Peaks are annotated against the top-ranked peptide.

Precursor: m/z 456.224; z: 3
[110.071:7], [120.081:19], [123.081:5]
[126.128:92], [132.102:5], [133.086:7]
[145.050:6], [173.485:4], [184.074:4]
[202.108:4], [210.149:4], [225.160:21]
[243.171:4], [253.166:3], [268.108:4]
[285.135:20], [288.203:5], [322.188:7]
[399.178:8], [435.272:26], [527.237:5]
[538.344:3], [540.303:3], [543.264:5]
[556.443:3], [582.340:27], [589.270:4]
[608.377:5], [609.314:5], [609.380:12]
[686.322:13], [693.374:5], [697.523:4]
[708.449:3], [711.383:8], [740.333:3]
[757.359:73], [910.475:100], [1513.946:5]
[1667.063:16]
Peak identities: 322.188 -> y2 +RF, 435.272 -> y3 +L, 582.340 -> y4 +F, 711.383 -> y5 +E, 285.135 -> b2 +FH, 399.178 -> b3 +N, 527.237 -> b4 +Q, 693.374 -> y5-H2O, 110.071 -> immonium H, 120.081 -> immonium F
Peptide: FHNQEEFLRF - almost certain
Molecular formula: C64H87N17O17 | Matched intensity: 24% | Bond coverage: 7 of 9 | Protein: HLA class II histocompatibility antigen, DR beta 3 chain (HLA-DRB3, P79483) | Position in protein: 60-69 | Organism: Homo sapiens | Observed mass: 1365.650 Da | Order taken from the database: F1-H2, R9-F10

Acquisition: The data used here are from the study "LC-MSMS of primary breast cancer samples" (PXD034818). The biological material was derived from Homo sapiens. MHC I-associated peptides were eluted from fresh frozen tumours, labelled with TMTzero and desalted on C18. They were analysed by nanoLC (C18, 90 min gradient) on an Orbitrap Fusion with HCD MS/MS. Sample details: material: primary breast tumour tissue; clinical group: breast cancer; treatment: none (no chemotherapy before resection); extract: MHC class I-associated peptides. Proteolytic digestion was not part of the sample preparation. Data were collected on Orbitrap Fusion.